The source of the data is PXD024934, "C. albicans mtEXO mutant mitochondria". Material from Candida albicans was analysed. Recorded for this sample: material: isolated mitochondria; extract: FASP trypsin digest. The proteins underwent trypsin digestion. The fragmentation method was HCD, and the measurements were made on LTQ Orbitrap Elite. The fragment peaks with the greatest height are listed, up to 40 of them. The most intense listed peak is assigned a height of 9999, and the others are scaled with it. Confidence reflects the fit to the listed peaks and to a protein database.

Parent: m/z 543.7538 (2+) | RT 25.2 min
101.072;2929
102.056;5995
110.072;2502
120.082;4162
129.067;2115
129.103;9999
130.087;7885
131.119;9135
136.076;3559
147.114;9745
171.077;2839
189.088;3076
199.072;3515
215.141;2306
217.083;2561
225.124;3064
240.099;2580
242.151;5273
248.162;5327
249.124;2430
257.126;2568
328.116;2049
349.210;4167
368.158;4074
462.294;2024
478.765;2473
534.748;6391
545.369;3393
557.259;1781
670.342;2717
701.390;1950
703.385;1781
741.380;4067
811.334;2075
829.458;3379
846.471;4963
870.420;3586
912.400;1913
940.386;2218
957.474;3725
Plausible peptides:
#1 ESEALESATK with a sodium ion in place of a proton (+21.982 Da) (unlocalised)	90%
Species: Candida albicans
Labelled peaks: y1-H2O = 129.10; y1 = 147.11; y1-NH3 = 130.09; p-H2O^2 = 534.75; a1 = 102.06; y2 = 248.16; y7 = 741.38; y8 = 870.42; b2-H2O = 199.07; a2 = 189.09; y6 = 670.34; b2 = 217.08; b9 = 940.39; b3-H2O = 328.12; a9 = 912.40; y5 = 557.26